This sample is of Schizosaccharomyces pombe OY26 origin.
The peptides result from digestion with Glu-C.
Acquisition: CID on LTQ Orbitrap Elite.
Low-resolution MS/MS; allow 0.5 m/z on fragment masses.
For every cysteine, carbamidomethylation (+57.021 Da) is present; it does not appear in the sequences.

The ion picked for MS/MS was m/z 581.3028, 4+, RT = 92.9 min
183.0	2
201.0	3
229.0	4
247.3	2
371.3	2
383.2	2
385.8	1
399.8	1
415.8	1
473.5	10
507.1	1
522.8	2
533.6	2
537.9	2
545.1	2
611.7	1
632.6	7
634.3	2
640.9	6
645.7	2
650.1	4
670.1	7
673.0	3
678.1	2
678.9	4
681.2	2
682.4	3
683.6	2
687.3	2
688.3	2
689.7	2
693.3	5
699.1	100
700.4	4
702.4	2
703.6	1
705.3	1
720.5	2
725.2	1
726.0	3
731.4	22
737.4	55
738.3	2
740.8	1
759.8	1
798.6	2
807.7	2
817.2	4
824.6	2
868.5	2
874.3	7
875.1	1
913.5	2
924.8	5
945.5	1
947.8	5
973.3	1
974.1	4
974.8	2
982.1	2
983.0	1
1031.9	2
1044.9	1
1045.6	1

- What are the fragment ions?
  247.3 y2 | 473.5 y8²⁺ | 817.2 y14²⁺ | 947.8 y16²⁺ | 699.1 y18³⁺ | 737.4 y19³⁺ | 201.0 a2 | 731.4 y19-H2O³⁺ or y19-NH3³⁺

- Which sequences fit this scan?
  LDSLNFDKVVMDDKKDVLVE
Match confidence: 99%

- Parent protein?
  Protein disulfide-isomerase C17H9.14c (SPAC17H9.14c, O13811), residues 145 to 164.